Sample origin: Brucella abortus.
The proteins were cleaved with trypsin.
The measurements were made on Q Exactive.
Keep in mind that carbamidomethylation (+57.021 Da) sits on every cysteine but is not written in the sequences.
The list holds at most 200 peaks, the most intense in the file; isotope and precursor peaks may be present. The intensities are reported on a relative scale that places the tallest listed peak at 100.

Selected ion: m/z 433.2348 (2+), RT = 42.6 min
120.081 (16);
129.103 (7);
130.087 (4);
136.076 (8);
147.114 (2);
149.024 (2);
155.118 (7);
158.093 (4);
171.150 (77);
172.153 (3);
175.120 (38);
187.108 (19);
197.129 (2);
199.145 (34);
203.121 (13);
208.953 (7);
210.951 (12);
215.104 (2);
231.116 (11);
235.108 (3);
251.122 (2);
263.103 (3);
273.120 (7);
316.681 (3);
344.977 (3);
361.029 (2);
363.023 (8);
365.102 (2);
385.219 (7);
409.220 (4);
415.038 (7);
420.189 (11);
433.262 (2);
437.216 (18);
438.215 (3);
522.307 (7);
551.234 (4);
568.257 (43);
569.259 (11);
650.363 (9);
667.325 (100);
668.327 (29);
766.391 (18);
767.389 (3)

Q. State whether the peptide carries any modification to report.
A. The answer is no.

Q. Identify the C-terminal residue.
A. Arginine, R.

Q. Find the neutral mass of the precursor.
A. 864.455 Da, the result of (m/z minus 1.00728) times 2.

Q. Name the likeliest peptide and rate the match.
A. VVVMFDR
Reliability: confident

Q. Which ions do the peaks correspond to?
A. 120.081 is imm(F), 158.093 is y1-NH3+, 171.150 is a2+, 172.153 is a2+ isotope, 175.120 is y1+, 199.145 is b2+, 203.121 is internal-VM-CO, 231.116 is internal-VM, 235.108 is internal-FD-CO, 263.103 is internal-FD, 273.120 is y2-NH3+, 420.189 is y3-NH3+, 437.216 is y3+, 438.215 is y3+ isotope, 551.234 is y4-NH3+, 568.257 is y4+, 569.259 is y4+ isotope, 667.325 is y5+, 668.327 is y5+ isotope, 766.391 is y6+, 767.389 is y6+ isotope

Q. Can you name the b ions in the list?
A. b2.

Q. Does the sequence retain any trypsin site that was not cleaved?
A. It has none.